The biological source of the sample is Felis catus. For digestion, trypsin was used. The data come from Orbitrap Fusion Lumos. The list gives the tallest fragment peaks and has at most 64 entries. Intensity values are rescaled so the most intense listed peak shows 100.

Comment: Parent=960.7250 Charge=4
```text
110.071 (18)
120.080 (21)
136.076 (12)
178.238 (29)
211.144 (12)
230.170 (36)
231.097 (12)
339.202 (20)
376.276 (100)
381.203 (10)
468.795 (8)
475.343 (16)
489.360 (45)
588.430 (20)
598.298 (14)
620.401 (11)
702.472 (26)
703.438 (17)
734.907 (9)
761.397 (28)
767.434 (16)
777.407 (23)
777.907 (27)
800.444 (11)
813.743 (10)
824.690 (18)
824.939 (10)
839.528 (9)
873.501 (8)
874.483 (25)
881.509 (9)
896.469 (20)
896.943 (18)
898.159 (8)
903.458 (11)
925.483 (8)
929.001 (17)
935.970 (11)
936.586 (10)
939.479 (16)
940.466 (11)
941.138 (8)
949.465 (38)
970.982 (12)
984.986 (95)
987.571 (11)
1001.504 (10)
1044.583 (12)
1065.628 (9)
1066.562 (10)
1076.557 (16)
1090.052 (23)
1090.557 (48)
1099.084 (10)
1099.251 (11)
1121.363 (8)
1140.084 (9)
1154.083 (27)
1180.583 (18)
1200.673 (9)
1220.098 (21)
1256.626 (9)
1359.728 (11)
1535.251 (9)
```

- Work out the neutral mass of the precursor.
  First m/z − 1.00728, then × 4: 3838.871 Da.

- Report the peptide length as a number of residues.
  Its length is 31 residues.

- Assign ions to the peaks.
  376.28 y1 +K[TMT6plex]; 489.36 y2 +I; 620.40 y3 +M; 767.43 y4 +M[Oxidation]; 896.47 y5 +E; 761.40 b6; 874.48 b7 +L; 987.57 b8 +L; 1044.58 b9 +G; 1359.73 b12 +VTD; 777.41 b14^2 +HG; 949.47 b17^2 +PSC[Carbamidomethyl]; 984.99 b18^2 +A; 1090.05 b20^2 +PL; 1154.08 b21^2 +Q; 703.44 y4-CH4SO; 1090.56 y7-CH4SO; 940.47 b17-H2O^2; 211.14 internal PL; 231.10 internal TE; 339.20 internal PLQ; 110.07 immonium H; 120.08 immonium F; 230.17 whole tag; 777.91 b14^2+i

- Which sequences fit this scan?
  [TMT6plex]-SSQSAALLGVTDHGPSC[Carbamidomethyl]APLQMFTEEEM[Oxidation]MIK[TMT6plex]
Certainty: probable, 90%
Other possibilities: [TMT6plex]-SSQSAALLGVTDHGPSC[Carbamidomethyl]APLQMFTEEEMM[Oxidation]IK[TMT6plex] - outside chance, 5%

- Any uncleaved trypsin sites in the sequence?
  Missed cleavages: none.

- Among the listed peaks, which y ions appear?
  y1, y2, y3, y4 and y5.

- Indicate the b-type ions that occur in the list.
  b6, b7, b8, b9, b12, b14, b17, b18, b20 and b21.